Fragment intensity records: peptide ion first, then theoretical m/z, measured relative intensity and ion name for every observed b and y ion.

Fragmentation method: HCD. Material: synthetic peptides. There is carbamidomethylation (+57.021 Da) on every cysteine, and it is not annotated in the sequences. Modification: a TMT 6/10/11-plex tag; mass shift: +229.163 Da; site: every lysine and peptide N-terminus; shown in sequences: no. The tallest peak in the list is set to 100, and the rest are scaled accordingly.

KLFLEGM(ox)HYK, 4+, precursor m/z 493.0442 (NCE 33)
294.218	4	b1++
338.703	38	y3++
350.760	5	b2++
376.276	71	y1
412.220	2	y4++
424.294	12	b3++
440.731	7	y5++
477.613	11	b8+++
480.836	17	b4++
531.967	3	b9+++
539.339	100	y2
545.357	34	b5++
573.868	80	b6++
647.386	41	b7++
676.398	13	y3
715.915	4	b8++
797.447	1	b9++

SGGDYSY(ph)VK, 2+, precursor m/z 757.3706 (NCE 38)
317.202	27	b1
374.224	13	b2
376.276	73	y1
431.245	9	b3
475.344	20	y2
546.272	100	b4
709.335	16	b5
718.374	10	y3
796.367	18	b6
805.406	15	y4
968.469	32	y5
1039.397	14	b7
1083.496	4	y6
1138.466	13	b8
1140.518	5	y7
1197.539	11	y8

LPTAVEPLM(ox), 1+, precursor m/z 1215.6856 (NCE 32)
166.053	6	y1
279.137	7	y2
343.254	60	b1
376.190	26	y3
440.307	4	b2
505.233	3	y4
541.355	15	b3
612.392	51	b4
711.460	58	b5
840.503	100	b6
873.439	7	y8
937.556	7	b7
1050.640	10	b8

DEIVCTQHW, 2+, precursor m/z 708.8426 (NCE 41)
205.097	2	y1
342.156	21	y2
345.197	18	b1
474.240	80	b2
587.324	100	b3
686.392	62	b4
846.423	25	b5
947.471	9	b6
1075.529	5	b7

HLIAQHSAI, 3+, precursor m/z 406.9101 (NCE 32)
132.102	9	y1
184.118	10	b1++
203.139	5	y2
240.660	6	b2++
290.171	1	y3
297.202	7	b3++
332.721	7	b4++
367.229	100	b1
396.750	9	b5++
427.230	12	y4
465.280	6	b6++
480.313	56	b2
508.796	5	b7++
544.314	1	b8++
555.289	1	y5
593.397	7	b3
626.326	8	y6
664.434	10	b4
739.410	2	y7
792.493	14	b5

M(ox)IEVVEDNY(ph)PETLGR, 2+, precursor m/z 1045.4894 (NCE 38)
175.119	65	y1
232.140	66	y2
345.224	43	y3
377.206	64	b1
446.272	82	y4
490.290	13	b2
575.315	5	y5
619.332	40	b3
672.367	78	y6
718.401	27	b4
817.469	14	b5
915.397	14	y7
946.512	8	b6
1029.440	100	y8
1061.539	8	b7
1144.467	20	y9
1175.582	11	b8
1273.510	12	y10
1372.578	25	y11
1418.611	4	b9
1471.646	15	y12
1600.689	8	y13
1713.773	7	y14

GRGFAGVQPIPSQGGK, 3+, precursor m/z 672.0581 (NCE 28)
376.276	2	y1
401.735	43	y6++
433.297	2	y2
437.758	3	b7++
490.319	12	y3
501.788	41	b8++
506.803	5	y8++
550.314	30	b9++
570.832	2	y9++
606.856	100	b10++
618.377	6	y4
655.383	3	b11++
698.899	2	b12++
705.409	6	y5
762.928	4	b13++
802.462	75	y6
874.510	3	b7
915.546	1	y7
1002.568	8	b8
1012.599	6	y8
1212.705	8	b10